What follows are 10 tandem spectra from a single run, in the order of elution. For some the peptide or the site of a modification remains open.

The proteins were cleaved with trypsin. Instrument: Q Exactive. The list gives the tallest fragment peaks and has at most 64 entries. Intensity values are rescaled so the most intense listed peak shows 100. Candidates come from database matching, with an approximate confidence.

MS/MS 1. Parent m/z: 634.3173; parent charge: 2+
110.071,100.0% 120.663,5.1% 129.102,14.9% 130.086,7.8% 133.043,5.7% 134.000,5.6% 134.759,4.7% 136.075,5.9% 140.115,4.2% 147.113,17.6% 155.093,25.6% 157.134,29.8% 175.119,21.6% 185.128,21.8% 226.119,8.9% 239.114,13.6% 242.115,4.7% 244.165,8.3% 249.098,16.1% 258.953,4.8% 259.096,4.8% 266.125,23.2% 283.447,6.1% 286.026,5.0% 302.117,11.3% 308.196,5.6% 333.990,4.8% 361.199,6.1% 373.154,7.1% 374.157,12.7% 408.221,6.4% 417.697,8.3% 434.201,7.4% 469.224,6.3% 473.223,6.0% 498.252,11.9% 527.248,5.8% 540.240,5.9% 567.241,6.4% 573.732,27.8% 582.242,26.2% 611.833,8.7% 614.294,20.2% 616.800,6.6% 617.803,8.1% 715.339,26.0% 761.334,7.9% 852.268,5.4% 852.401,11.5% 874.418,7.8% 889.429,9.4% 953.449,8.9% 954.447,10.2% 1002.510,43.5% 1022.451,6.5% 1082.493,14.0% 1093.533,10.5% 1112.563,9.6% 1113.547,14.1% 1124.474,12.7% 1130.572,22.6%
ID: HQLYIDETVK + a sodium ion in place of a proton (+21.982 Da) (site open)
Reliability: 90%
Measured neutral mass: 1266.620 Da
Ions assigned: {"Imm-H": 110.07, "y1-H2O+": 129.10, "y1-NH3+": 130.09, "Imm-Y": 136.08, "y1+": 147.11, "b2-NH3+": 249.10, "b2+": 266.13, "b3-H2O+": 361.20, "y4+": 498.25, "y7+": 889.43, "y8+": 1002.51, "b8+": 1022.45, "y9-H2O+": 1112.56, "y9-NH3+": 1113.55, "y9+": 1130.57}

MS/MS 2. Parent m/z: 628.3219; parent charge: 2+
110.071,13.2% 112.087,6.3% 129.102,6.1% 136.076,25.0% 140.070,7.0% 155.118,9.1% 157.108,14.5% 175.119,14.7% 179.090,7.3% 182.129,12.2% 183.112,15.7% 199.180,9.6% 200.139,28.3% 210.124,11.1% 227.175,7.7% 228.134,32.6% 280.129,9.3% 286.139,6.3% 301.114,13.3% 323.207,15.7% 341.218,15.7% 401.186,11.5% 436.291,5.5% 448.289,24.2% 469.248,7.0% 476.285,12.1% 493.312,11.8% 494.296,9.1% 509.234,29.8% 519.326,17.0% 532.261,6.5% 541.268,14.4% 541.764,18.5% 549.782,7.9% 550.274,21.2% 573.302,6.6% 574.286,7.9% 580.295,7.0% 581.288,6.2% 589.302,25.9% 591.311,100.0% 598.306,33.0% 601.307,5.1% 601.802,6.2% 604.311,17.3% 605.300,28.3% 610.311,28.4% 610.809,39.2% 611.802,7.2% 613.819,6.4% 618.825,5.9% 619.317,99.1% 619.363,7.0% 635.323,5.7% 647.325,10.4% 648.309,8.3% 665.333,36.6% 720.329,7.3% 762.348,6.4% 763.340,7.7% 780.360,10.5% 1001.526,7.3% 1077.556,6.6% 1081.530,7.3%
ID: no peptide assigned
Measured neutral mass: 1254.629 Da

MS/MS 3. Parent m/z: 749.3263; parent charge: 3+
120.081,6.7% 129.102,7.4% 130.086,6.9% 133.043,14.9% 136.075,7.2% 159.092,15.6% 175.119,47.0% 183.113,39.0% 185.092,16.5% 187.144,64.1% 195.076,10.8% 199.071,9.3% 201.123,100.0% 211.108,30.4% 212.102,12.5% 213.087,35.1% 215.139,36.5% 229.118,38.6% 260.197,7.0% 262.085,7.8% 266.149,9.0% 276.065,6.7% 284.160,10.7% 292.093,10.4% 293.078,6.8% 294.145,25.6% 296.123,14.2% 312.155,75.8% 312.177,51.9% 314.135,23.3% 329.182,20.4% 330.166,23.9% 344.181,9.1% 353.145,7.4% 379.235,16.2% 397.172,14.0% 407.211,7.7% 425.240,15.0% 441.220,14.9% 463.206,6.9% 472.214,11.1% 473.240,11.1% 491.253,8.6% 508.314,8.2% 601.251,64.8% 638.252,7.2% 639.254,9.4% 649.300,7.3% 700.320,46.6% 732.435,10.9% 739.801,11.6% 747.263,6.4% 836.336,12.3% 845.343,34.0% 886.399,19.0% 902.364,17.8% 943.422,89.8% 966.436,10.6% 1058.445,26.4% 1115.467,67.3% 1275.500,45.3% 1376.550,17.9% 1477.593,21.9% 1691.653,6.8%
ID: EVTINPDTTC(cam)GN(deam)GWVC(cam)EHR
Reliability: 99%
Mods: carbamidomethylation on C10, deamidation on N12 and carbamidomethylation on C16
Elemental formula: C92H140N28O34S2
Monoisotopic mass: 2244.9528 Da
Intensity explained: 79%
Measured neutral mass: 2244.957 Da
Ions assigned: {"Imm-C(cam)": 133.04, "Imm-W": 159.09, "y1+": 175.12, "internal-PD-CO": 185.09, "internal-TI-CO": 187.14, "a2+": 201.12, "b2-H2O+": 211.11, "internal-NP": 212.10, "internal-PD": 213.09, "internal-TI": 215.14, "b2+": 229.12, "internal-TC(cam)": 262.09, "internal-PDT-H2O": 296.12, "b3-H2O+": 312.16, "y2+": 312.18, "internal-PDT": 314.14, "internal-TIN": 329.18, "b3+": 330.17, "b4-H2O+": 425.24, "y3+": 441.22, "y7-H2O++": 463.21, "y7++": 472.21, "y4+": 601.25, "y10++": 638.25, "y5+": 700.32, "y14-H2O++": 836.34, "y14++": 845.34, "y6+": 886.40, "y15++": 902.36, "y7+": 943.42, "y8+": 1058.45, "y9+": 1115.47, "y10+": 1275.50, "y11+": 1376.55, "y12+": 1477.59}

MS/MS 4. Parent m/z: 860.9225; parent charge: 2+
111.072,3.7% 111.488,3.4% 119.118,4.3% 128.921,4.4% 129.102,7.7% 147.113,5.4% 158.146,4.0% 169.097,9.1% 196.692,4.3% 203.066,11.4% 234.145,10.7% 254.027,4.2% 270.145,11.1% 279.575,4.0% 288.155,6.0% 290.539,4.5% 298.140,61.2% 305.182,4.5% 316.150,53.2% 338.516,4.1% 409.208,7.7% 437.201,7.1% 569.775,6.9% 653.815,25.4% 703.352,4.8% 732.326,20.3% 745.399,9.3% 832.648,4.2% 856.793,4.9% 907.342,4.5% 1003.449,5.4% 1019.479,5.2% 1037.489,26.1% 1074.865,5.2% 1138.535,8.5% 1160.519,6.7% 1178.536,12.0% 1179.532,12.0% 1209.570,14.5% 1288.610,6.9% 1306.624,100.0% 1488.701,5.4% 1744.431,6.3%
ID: DSLVPATPENIQEASK and a sodium ion in place of a proton (+21.982 Da), position not fixed by the fragments
Reliability: 90%
Measured neutral mass: 1719.830 Da
Ions assigned: {"y1-H2O+": 129.10, "y1+": 147.11, "internal-PA": 169.10, "b2+": 203.07, "y2+": 234.15, "internal-PAT": 270.15, "a3+": 288.16, "b3-H2O+": 298.14, "y3+": 305.18, "b3+": 316.15, "y10++": 569.78, "y12++": 653.82, "y13++": 703.35, "y9-H2O+": 1019.48, "y9+": 1037.49, "y10+": 1138.54, "y11+": 1209.57, "y12-H2O+": 1288.61, "y12+": 1306.62}

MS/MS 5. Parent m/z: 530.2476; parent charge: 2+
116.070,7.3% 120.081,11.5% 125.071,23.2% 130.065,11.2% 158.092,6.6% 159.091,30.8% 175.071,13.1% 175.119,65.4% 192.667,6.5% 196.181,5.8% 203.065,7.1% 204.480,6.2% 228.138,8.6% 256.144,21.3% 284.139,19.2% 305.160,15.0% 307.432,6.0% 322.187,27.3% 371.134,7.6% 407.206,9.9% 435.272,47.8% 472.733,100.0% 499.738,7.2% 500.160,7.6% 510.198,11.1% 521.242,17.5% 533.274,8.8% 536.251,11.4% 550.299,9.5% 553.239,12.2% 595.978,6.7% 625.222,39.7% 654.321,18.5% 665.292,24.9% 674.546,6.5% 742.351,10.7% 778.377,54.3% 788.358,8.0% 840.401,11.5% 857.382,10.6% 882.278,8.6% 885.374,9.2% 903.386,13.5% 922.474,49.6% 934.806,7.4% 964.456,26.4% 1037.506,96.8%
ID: DSWVDIFR, carrying a sodium ion in place of a proton (+21.982 Da) at an undetermined site
Reliability: 90%
Measured neutral mass: 1058.481 Da
Ions assigned: {"Imm-F": 120.08, "y1-NH3+": 158.09, "Imm-W": 159.09, "y1+": 175.12, "y2-NH3+": 305.16, "y2+": 322.19, "y3+": 435.27, "b4+": 510.20, "parent-H2O++": 521.24, "y4-NH3+": 533.27, "y4+": 550.30, "b5+": 625.22, "a7+": 857.38, "b7+": 885.37, "y7+": 922.47}

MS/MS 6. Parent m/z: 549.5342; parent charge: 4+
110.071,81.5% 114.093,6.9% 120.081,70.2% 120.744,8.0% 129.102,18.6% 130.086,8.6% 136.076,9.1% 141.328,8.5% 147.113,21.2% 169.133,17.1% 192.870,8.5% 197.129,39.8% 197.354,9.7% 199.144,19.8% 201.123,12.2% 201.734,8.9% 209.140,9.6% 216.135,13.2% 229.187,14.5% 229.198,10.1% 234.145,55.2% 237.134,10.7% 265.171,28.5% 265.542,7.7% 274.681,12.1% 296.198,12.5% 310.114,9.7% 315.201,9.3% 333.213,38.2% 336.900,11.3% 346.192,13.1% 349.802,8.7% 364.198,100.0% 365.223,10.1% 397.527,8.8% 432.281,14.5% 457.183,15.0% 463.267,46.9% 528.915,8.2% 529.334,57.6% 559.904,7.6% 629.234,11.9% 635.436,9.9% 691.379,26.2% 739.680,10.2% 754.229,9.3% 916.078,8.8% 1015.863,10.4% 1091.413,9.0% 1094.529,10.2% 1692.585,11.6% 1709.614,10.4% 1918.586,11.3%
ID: (+26)-SLHVLDTFDGHFDGVPVVSK
Reliability: 40%
Lower-ranked matches: another sequence or form (confidence 60%)
Measured neutral mass: 2194.108 Da
Ions assigned: {"Imm-H": 110.07, "Imm-F": 120.08, "y1-H2O+": 129.10, "y1-NH3+": 130.09, "y1+": 147.11, "internal-VP-CO": 169.13, "internal-VP": 197.13, "a2+": 199.14, "internal-HV-CO": 209.14, "y2-H2O+": 216.14, "y2+": 234.15, "internal-HV": 237.13, "y5++": 265.17, "internal-VPV": 296.20, "internal-DGH": 310.11, "y3-H2O+": 315.20, "y3+": 333.21, "b6++": 346.19, "b3+": 364.20, "y4+": 432.28, "internal-FDGH": 457.18, "b4+": 463.27, "y5+": 529.33, "b6+": 691.38}

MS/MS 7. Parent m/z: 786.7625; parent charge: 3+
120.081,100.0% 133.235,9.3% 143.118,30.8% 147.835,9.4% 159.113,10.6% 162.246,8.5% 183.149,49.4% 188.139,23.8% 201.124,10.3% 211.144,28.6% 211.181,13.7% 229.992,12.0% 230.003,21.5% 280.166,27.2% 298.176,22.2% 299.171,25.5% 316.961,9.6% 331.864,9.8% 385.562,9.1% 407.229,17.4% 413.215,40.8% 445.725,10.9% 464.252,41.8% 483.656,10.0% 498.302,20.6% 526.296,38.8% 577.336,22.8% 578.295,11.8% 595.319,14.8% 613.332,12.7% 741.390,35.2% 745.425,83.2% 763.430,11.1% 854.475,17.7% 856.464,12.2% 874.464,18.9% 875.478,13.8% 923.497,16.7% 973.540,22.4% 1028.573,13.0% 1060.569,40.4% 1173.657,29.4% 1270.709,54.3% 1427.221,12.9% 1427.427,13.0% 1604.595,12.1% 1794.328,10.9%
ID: (cam)-LQGGLSQLSFPLSVEPALGPYK
Reliability: 75%
Lower-ranked matches: another sequence or form (confidence 25%)
Measured neutral mass: 2357.266 Da
Ions assigned: {"Imm-F": 120.08, "a1+": 143.12, "internal-PL-CO": 183.15, "internal-LS": 201.12, "internal-PL": 211.14, "internal-PLS-H2O": 280.17, "internal-PLS": 298.18, "b2+": 299.17, "y3+": 407.23, "b4+": 413.22, "y4+": 464.25, "a5+": 498.30, "b5+": 526.30, "y5+": 577.34, "b6-H2O+": 595.32, "b6+": 613.33, "b7+": 741.39, "y7+": 745.43, "b8+": 854.48, "y8-H2O+": 856.46, "y8+": 874.46, "b9-H2O+": 923.50, "y9+": 973.54, "y10+": 1060.57, "y11+": 1173.66, "y12+": 1270.71}

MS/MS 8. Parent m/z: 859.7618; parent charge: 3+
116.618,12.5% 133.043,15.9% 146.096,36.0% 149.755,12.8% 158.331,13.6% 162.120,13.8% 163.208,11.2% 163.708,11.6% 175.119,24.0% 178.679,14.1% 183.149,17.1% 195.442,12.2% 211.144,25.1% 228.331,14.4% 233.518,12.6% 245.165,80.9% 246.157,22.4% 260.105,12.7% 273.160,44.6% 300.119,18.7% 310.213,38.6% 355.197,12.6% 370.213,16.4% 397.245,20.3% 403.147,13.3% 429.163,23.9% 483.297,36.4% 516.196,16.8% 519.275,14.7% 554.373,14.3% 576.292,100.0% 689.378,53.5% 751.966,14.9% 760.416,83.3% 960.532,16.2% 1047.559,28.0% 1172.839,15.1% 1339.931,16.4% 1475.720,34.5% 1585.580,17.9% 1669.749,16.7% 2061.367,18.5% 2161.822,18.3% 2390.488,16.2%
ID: (+26)-VFPLVSC(cam)VSSPSDESTVALGC(cam)LAR
Reliability: 90%
Mods: an acetaldehyde adduct on the N-terminus, carbamidomethylation on C7 and carbamidomethylation on C21
Monoisotopic mass: 2576.2615 Da
Intensity explained: 69%
Measured neutral mass: 2576.264 Da
Ions assigned: {"Imm-C(cam)": 133.04, "y1+": 175.12, "internal-PL-CO": 183.15, "internal-PL": 211.14, "a2+": 245.17, "y2+": 246.16, "internal-C(cam)V": 260.11, "b2+": 273.16, "internal-PSD": 300.12, "internal-PLV": 310.21, "b3+": 370.21, "internal-PLVS": 397.25, "internal-PSDE": 429.16, "b4+": 483.30, "internal-PSDES": 516.20, "y4+": 519.28, "y5+": 576.29, "y6+": 689.38, "y7+": 760.42, "y9+": 960.53, "y10+": 1047.56, "y14+": 1475.72}

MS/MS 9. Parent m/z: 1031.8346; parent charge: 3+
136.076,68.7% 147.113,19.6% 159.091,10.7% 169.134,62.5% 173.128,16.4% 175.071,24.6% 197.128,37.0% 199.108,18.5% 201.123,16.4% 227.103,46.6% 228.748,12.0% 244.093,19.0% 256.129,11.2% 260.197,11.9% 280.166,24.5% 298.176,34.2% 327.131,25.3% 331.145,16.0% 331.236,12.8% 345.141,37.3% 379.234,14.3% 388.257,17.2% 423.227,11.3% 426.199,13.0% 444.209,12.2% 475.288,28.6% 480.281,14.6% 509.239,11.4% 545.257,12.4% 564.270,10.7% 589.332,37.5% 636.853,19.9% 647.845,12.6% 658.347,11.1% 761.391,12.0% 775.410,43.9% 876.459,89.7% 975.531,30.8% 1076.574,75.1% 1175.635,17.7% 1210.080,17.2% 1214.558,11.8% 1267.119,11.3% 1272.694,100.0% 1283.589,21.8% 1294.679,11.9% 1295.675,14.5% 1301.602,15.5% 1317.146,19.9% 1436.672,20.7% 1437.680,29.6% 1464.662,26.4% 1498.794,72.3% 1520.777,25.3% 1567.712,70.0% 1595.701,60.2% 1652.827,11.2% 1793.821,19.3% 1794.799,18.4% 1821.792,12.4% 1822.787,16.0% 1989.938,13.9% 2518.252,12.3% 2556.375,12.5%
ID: no confident match
Measured neutral mass: 3092.482 Da

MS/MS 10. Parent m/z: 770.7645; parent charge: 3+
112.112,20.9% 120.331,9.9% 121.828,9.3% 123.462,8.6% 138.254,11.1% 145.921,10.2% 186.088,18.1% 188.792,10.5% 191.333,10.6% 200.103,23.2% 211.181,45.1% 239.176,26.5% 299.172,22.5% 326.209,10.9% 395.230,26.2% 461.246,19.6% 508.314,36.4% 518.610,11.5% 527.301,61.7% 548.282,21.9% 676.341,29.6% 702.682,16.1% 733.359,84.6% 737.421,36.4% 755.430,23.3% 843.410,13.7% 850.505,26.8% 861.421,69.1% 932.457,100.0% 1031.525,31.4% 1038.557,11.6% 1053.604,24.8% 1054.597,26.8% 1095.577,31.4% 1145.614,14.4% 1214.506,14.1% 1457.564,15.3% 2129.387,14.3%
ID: (+26)-VLSSLQTIQGLLVAQGGASSQAR
Reliability: 85%
Lower-ranked matches: another sequence or form (confidence 15%)
Mods: an acetaldehyde adduct on the N-terminus
Monoisotopic mass: 2309.2703 Da
Intensity explained: 69%
Measured neutral mass: 2309.272 Da
Ions assigned: {"internal-QG": 186.09, "internal-AQ": 200.10, "a2+": 211.18, "b2+": 239.18, "internal-IQG": 299.17, "b3+": 326.21, "b4-H2O+": 395.23, "y4+": 461.25, "b5-H2O+": 508.31, "y5+": 548.28, "y7+": 676.34, "y8+": 733.36, "b7-H2O+": 737.42, "b7+": 755.43, "y9-H2O+": 843.41, "b8-H2O+": 850.51, "y9+": 861.42, "y10+": 932.46, "y11+": 1031.53, "b10+": 1053.60}